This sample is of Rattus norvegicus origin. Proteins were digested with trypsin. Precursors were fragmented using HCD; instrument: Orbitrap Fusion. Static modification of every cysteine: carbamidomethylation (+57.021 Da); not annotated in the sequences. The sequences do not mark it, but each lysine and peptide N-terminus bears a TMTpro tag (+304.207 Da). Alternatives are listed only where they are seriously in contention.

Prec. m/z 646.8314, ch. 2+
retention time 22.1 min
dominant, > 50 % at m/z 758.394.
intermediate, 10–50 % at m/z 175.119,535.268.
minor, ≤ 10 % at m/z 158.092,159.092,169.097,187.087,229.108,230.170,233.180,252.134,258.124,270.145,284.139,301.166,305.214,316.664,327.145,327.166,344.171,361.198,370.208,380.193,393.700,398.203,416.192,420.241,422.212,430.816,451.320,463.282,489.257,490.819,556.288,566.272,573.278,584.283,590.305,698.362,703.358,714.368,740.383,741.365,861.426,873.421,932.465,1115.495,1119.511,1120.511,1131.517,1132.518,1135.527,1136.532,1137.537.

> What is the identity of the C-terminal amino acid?
Arginine, symbol R.

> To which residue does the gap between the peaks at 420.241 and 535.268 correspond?
That is a gap of 115.027, so it matches aspartate (D) (residue mass 115.027).

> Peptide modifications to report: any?
No, there is none to report.

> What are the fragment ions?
{"y1-NH3": 158.092, "immonium W": 159.092, "PA internal": 169.097, "y1": 175.119, "PAT-H2O internal": 252.134, "AW internal": 258.124, "PAT internal": 270.145, "tag ion": 305.214, "PATG internal": 327.166, "y2-NH3": 344.171, "y2": 361.198, "PATGA internal": 398.203, "TGAW internal": 416.192, "b1": 420.241, "y4": 489.257, "b2": 535.268, "y5-NH3": 573.278, "PATGAW internal": 584.283, "y5": 590.305, "b4": 703.358, "y7-H2O": 740.383, "y7-NH3": 741.365, "y7": 758.394, "b6": 861.426, "y8": 873.421, "b7": 932.465}

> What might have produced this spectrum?
  DDPATGAWR (0.99)

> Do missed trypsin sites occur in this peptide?
Missed cleavages: none.

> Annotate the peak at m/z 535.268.
m/z: 535.268 | Ion: b2 | Description: the first 2 residues (DD), charge 1+

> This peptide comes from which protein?
Cadherin-13 (Cdh13, F1M7X3), residues 419 to 427.